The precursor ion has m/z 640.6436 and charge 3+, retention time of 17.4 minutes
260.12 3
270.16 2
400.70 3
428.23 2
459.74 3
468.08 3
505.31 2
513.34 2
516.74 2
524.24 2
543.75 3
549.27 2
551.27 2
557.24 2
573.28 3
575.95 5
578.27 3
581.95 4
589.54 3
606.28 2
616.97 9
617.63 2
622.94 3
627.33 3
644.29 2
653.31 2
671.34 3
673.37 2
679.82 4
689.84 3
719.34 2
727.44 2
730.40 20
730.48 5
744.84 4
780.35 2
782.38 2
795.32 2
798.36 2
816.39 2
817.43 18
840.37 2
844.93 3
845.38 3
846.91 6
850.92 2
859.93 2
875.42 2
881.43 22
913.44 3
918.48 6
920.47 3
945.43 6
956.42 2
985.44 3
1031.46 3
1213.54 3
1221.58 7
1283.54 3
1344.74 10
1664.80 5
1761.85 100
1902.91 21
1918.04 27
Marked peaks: [(400.70, "y(8)-NH3++"), (459.74, "y(9)++"), (513.34, "y(5)"), (543.75, "b(10)-NH3++"), (616.97, "y(17)+++"), (673.37, "y(6)"), (730.40, "y(7)"), (744.84, "b(14)-H2O++"), (780.35, "b(15)-H2O++"), (782.38, "y(14)++"), (817.43, "y(8)"), (881.43, "y(16)++"), (918.48, "y(9)"), (985.44, "b(9)-NH3"), (1664.80, "y(15)"), (1761.85, "y(16)")]
Candidate peptides:
- ASPTDKDWTTSGC(cam)VAPVK - 85%
- other - 15%
Modified residues: carbamidomethylation on C13
Formula: C82H130N22O29S
Calculated monoisotopic mass: 1918.9095 Da
Mass error: -0.3 ppm
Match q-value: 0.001
Precursor neutral mass: 1918.909 Da
Specificity: one end was not made by the enzyme
Order not fixed by the main ion series: D5-T9, V14-K18

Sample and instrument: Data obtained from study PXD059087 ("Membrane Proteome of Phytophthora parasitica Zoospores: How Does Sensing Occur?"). Origin (species): Phytophthora nicotianae. The sample: material: zoospore flagella membrane fraction; time: zoospore stage; medium: V8 liquid medium, then 2% water agar for 7 days, zoospores released in water; extract: membrane-enriched (Mem-PER), SDS-PAGE gel band in-gel tryptic digest. Digestion: trypsin. The measurements were made on timsTOF Pro.